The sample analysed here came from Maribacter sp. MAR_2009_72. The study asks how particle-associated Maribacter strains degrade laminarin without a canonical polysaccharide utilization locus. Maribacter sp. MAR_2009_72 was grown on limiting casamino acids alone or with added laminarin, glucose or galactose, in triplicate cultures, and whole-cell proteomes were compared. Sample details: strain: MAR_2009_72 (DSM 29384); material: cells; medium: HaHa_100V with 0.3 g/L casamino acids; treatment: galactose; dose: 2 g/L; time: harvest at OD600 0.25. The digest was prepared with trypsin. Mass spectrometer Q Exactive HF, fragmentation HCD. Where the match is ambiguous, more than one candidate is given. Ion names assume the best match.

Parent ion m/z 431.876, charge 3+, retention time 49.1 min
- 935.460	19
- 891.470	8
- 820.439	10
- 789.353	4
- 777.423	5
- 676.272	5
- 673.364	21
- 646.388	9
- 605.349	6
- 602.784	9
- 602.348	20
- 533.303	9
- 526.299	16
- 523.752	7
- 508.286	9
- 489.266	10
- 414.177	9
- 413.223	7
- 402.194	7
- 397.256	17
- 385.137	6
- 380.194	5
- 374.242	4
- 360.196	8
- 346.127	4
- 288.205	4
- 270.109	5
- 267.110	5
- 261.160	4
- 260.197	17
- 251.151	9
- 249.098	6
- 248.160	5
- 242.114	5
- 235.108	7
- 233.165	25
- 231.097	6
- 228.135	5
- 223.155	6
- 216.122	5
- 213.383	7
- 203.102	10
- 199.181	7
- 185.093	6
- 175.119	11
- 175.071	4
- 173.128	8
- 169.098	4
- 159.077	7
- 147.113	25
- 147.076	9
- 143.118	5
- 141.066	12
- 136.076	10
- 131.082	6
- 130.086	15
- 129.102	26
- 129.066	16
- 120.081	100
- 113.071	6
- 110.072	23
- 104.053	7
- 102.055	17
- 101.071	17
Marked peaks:
mz,ion
147.113,y1+ +K
260.197,y2+ +I
397.256,y3+ +H
526.299,y4+ +E
673.364,y5+ +F
820.439,y6+ +F
935.460,y7+ +D
129.066,b2+ +AG
129.102,y1-H2O+
130.086,y1-NH3+
508.286,y4-H2O+
523.752,y8-H2O++
602.784,y10-H2O++
101.071,a2+
131.082,int GT-CO
141.066,int GT-H2O
159.077,int GT
203.102,int TE-CO
223.155,int HI-CO
231.097,int TE
249.098,int EH-H2O
251.151,int HI
267.110,int EH
346.127,int TED
380.194,int EHI
414.177,int FEH
102.055,immonium E
110.072,immonium H
120.081,immonium F
Proposed peptides:
#1 AGTEDFFEHIK: 0.99
Monoisotopic mass: 1292.6037 Da; Cleavages seen: 8 of 10; Residues the ladder does not order: A1-G2, T3-E4